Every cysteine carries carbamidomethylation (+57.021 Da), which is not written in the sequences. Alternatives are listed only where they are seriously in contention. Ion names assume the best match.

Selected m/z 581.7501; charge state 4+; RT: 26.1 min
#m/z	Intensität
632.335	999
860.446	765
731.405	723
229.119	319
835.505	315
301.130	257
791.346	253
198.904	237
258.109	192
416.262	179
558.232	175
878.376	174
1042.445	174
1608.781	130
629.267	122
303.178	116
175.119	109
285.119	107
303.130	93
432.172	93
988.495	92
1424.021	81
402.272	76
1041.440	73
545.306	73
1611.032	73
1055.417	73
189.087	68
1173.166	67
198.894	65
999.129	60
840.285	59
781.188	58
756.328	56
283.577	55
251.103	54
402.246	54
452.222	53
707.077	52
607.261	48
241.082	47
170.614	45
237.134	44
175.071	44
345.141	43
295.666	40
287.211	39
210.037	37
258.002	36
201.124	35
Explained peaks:
301.130	b2
452.222	y4
558.232	b4
629.267	b5
1055.417	y10
Shortlist:
#1 HYEQAADYYKGEESNSSAM[Oxidation]K [90%]
Mods: oxidation on M19 | Chemical formula: C98H142N26O38S | Precursor error: +0.6 ppm | Matched intensity: 9% | Backbone bonds with an ion: 5 of 19 | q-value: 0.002 | Taxon: Schistosoma mansoni | Observed mass: 2322.971 Da | Order not fixed by the main ion series: H1-Y2, E3-Q4, A6-K10, G11-S16, S17-K20
Further peaks fit a co-eluting peptide: SSQEVSELQR/2 at m/z 581.79, with b2 175.071, y1 175.119, b3 303.130, y2 303.178, y3 416.262, b4 432.172, y4 545.306, y5 632.335, y6 731.405, y7 860.446

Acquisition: Sample organism: Schistosoma mansoni. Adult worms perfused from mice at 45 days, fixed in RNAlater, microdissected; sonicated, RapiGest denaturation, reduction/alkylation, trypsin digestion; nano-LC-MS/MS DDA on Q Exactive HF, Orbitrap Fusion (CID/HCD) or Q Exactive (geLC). Sample details: material: esophageal fragment; time: adult, 45 days after mouse infection. Cleaved with trypsin.